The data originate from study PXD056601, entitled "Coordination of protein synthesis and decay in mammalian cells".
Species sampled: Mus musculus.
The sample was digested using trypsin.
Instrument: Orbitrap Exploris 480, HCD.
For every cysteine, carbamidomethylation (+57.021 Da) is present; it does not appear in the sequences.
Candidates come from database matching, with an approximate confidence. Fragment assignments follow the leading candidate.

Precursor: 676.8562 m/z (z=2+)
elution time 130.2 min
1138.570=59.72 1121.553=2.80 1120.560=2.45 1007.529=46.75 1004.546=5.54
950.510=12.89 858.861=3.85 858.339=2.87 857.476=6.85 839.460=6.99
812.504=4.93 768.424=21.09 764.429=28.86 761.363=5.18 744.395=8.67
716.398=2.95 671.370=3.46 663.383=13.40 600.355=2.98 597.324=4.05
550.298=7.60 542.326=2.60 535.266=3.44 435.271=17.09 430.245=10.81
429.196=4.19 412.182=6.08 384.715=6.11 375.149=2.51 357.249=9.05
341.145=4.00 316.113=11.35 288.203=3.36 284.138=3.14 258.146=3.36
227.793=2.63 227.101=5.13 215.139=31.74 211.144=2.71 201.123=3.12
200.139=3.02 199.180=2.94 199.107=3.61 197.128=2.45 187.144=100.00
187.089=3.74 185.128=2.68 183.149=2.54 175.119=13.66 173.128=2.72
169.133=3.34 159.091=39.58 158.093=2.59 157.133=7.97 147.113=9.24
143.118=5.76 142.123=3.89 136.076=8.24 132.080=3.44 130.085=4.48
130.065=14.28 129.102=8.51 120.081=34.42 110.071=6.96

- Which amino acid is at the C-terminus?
  That is arginine (R).

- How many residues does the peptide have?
  11 amino acid residues.

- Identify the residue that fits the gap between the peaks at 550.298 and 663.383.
  Delta = 113.085; match: leucine or isoleucine (L/I) (residue mass 113.084).

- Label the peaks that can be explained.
  120.081 imm F; 158.093 y1-NH3+; 159.091 imm W; 175.119 y1+; 187.144 a2+; 197.128 b2-H2O+; 215.139 b2+; 288.203 y2+; 375.149 MGW internal; 435.271 y3+; 550.298 y4+; 663.383 y5+; 764.429 y6+; 950.510 y7+; 1007.529 y8+; 1120.560 y9-H2O+; 1121.553 y9-NH3+; 1138.570 y9+

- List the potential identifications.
  TIMGWTLDFLR, firm

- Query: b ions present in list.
  b2.

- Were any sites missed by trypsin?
  None present.

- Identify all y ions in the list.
  y1, y2, y3, y4, y5, y6, y7, y8 and y9.

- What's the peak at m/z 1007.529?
  The m/z 1007.529 peak is y8+, meaning the last 8 residues (GWTLDFLR), charge 1+.